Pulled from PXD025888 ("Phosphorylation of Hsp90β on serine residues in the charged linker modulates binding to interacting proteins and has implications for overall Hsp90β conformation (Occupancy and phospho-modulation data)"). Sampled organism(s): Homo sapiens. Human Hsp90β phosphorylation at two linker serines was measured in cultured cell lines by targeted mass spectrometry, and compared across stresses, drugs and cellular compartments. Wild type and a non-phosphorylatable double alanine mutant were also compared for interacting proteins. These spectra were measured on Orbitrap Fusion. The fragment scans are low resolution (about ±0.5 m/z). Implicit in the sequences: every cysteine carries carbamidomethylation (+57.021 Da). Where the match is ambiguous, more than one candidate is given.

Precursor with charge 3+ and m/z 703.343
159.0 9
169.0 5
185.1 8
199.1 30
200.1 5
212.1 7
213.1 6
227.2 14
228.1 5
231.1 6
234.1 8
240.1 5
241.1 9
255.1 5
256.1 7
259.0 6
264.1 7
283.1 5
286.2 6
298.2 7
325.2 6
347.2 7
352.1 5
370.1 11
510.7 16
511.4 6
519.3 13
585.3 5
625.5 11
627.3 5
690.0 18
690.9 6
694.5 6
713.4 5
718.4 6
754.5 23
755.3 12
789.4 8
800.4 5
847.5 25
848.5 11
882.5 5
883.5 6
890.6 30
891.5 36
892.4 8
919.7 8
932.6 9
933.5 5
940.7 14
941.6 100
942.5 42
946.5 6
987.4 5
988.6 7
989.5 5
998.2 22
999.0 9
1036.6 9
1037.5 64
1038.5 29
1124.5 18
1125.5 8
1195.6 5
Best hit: ILTSWEENDR(+10)VQCAGGPR(+10)
Match confidence: almost certain, 99%
Mods: a heavy SILAC label on R10 and a heavy SILAC label on R18
Share of listed intensity explained: 33%
Bond coverage: 10 of 17
Protein match: Serine/threonine-protein phosphatase 6 regulatory subunit 1 (PPP6R1, Q9UPN7)
Protein's organism: Homo sapiens
Precursor neutral mass: 2107.007 Da
Order not shown by the fragments: T3-S4, N8-D9, R10-Q12, A14-P17
Labelled peaks: 159.0 Imm-W | 185.1 y1 | 227.2 b2 | 234.1 y5^2+ | 510.7 y9^2+ | 625.5 y11^2+ | 627.3 y6 | 690.0 y12^2+ | 754.5 y13^2+ | 847.5 y14^2+ | 932.6 y16-H2O^2+ | 941.6 y16^2+ | 998.2 y17^2+